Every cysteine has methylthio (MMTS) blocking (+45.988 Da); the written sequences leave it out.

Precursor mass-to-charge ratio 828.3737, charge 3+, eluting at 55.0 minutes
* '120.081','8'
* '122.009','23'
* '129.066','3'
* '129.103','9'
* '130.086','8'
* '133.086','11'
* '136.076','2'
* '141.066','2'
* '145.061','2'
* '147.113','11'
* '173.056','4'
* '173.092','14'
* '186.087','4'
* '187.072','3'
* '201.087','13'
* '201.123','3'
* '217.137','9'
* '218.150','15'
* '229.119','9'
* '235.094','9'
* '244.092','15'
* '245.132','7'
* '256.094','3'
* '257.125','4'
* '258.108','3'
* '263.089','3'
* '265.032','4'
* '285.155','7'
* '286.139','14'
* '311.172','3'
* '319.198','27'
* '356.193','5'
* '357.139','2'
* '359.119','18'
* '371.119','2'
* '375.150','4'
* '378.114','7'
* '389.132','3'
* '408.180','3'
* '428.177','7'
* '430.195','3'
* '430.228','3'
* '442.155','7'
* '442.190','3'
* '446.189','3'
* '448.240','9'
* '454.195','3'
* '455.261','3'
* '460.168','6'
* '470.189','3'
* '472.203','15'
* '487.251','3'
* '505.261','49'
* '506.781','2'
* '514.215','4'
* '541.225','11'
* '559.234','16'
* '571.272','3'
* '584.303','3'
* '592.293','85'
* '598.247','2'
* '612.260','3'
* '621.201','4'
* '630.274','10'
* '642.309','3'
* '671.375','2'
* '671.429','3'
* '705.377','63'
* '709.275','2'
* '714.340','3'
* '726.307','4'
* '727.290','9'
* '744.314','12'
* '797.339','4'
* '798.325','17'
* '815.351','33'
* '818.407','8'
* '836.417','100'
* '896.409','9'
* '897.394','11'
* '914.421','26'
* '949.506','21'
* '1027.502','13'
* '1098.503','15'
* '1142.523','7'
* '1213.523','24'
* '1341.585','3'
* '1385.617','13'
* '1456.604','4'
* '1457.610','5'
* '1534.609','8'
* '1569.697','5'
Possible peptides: {"AEGSDVANAVLDGADCIMLSGETAK": 0.99}
Mods: only the fixed ones
Molecular formula: C100H167N27O40S3
Error: -1.3 ppm
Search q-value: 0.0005
Organism: Homo sapiens
Identified fragments: 147.113 = y1, 218.150 = y2, 319.198 = y3, 448.240 = y4, 505.261 = y5, 592.293 = y6, 705.377 = y7, 836.417 = y8, 949.506 = y9, 1098.503 = y10, 1213.523 = y11, 1341.585 = y13, 1456.604 = y14, 1569.697 = y15, 201.087 = b2, 258.108 = b3, 460.168 = b5, 559.234 = b6, 630.274 = b7, 744.314 = b8, 815.351 = b9, 914.421 = b10, 1027.502 = b11, 1142.523 = b12, 1385.617 = b15, 1534.609 = b16, 129.103 = y1-H2O, 130.086 = y1-NH3, 201.123 = y2-NH3, 430.228 = y4-H2O, 487.251 = y5-H2O, 818.407 = y8-H2O, 442.155 = b5-H2O, 541.225 = b6-H2O, 612.260 = b7-H2O, 726.307 = b8-H2O, 727.290 = b8-NH3, 797.339 = b9-H2O, 798.325 = b9-NH3, 896.409 = b10-H2O, 897.394 = b10-NH3, 173.092 = a2, 129.066 = internal GA, 145.061 = internal GS, 173.056 = internal DG, 186.087 = internal AN, 187.072 = internal EG, 217.137 = internal IM-CO, 229.119 = internal LD, 235.094 = internal CI-CO, 244.092 = internal DGA, 245.132 = internal IM, 257.125 = internal ANA, 263.089 = internal CI, 265.032 = internal DC, 285.155 = internal VAN, 286.139 = internal DVA, 356.193 = internal VANA, 359.119 = internal DGAD, 375.150 = internal SGET, 378.114 = internal DCI, 389.132 = internal EGSD, 1457.610 = y14+i

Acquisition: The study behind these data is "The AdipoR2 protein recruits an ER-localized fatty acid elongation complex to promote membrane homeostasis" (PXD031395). The study's record names Caenorhabditis elegans and Homo sapiens. Sample conditions: strain: HEK293; material: cells; genotype: HA::AdipoR2 stable expression; extract: anti-HA immunoprecipitate; method: Q Exactive HF, HCD. Protein digestion was performed with trypsin. Ions fragmented via HCD.